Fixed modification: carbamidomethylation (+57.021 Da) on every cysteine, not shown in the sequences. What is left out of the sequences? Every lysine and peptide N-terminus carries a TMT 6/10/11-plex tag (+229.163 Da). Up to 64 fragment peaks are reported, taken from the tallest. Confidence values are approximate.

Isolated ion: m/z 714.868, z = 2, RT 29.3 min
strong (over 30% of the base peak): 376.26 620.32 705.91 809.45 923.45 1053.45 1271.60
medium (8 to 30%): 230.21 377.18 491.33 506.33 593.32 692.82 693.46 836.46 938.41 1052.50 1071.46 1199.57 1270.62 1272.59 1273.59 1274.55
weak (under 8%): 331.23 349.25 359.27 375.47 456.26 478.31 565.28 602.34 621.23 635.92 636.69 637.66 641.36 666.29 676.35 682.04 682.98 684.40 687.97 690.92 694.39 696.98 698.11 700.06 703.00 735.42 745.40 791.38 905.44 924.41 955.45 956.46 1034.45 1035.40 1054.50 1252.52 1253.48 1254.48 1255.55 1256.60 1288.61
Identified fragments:
ion	m/z
y1	376.26
y2	491.33
y3	620.32
y4	735.42
y5	836.46
y6	923.45
y7	1052.50
b2	506.33
b3	593.32
b4	694.39
b5	809.45
b6	938.41
b7	1053.45
y3-18	602.34
y6-18	905.44
y7-18	1034.45
b4-18	676.35
b5-18	791.38
a1	349.25
a2	478.31
a3	565.28
a4	666.29
prec-18^2	705.91
y3 M+1	621.23
y6 M+1	924.41
b7 M+1	1054.50
First choice: FESTDEDK, near certain
PTMs: only the fixed ones | Formula: C56[13C]8H99N11[15N]2O23 | Calculated mass: 1427.7186 Da | Share of listed intensity explained: 65% | Cleavages seen: 7 of 7 | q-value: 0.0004 | From protein: Chaperone Ric-8B (RIC8B, Q9NVN3) | Location: 35-42 | Organism: Homo sapiens | Residues the ladder does not order: none

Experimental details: The sample under study is from Homo sapiens. Conditions of this sample: run type: fraction series; strain: Jurkat; material: cells; health: T-cell acute lymphoblastic leukemia cell line; time: 4 hours; tmt channels: vehicle (DMSO) x3, ALV1 1 µM, ALV2 1 µM; fraction: 2. Enzyme used for proteolysis: trypsin. Fragmentation: CID; instrument: Orbitrap Fusion Lumos. MS2 resolution: low (0.5 m/z tolerance).